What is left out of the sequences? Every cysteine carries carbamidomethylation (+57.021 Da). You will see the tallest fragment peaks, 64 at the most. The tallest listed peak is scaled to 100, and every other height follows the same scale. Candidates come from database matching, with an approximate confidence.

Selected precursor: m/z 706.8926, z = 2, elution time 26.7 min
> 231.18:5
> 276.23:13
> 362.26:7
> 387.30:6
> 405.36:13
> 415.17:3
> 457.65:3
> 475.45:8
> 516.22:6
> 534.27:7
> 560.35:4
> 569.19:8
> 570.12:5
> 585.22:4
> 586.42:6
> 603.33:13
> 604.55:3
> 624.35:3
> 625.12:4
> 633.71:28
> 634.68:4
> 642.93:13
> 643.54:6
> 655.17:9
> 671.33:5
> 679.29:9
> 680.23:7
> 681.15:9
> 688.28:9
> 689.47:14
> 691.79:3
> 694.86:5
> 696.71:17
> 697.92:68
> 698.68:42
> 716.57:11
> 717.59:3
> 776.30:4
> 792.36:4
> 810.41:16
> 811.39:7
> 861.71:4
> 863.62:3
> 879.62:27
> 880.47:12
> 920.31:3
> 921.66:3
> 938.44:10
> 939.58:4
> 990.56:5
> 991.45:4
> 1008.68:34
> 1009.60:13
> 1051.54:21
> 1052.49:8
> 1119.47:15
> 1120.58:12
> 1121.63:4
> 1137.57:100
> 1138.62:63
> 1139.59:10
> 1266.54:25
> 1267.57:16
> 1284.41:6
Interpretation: FKEEYIQLSKK (firm)
PTMs: none
Elemental formula: C66H105N15O19
Theoretical neutral mass: 1411.7711 Da
Error: -0.3 ppm
Explained intensity: 61%
Cleavages seen: 8 of 10
Source protein: Plasminogen activator inhibitor 2, macrophage (Serpinb2, P12388)
Organism: Mus musculus
Measured neutral mass: 1411.771 Da
Order not shown by the fragments: F1-K2, S9-K10
What each peak is: y3 = 362.26, y4 = 475.45, y5 = 603.33, y6 = 716.57, y7 = 879.62, y8 = 1008.68, y9 = 1137.57, b2 = 276.23, b3 = 405.36, b4 = 534.27, b6 = 810.41, b7 = 938.44, b8 = 1051.54, b10 = 1266.54, y5-NH3 = 586.42, y8-H2O = 990.56, b3-H2O = 387.30, b4-H2O = 516.22, b5-H2O = 679.29, b6-H2O = 792.36, y10^2 or b10^2 = 633.71, parent-H2O^2 = 697.92, y6 M+1 = 717.59, b6 M+1 = 811.39, y7 M+1 = 880.47, b7 M+1 = 939.58, y8 M+1 = 1009.60, b8 M+1 = 1052.49, b10 M+1 = 1267.57

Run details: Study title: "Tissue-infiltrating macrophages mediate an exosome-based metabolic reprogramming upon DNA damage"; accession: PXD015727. Organism(s): Mus musculus. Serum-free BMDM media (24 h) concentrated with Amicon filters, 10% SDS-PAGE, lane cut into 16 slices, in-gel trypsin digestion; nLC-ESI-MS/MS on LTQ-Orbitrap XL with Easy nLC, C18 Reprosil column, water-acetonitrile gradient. Conditions of this sample: run type: fraction series; material: bone marrow-derived macrophage conditioned medium; medium: serum-free medium; time: 24 hours culture; extract: SDS-PAGE gel slices, in-gel trypsin digest. The enzyme used for digestion was trypsin. Low-resolution MS/MS; allow 0.5 m/z on fragment masses.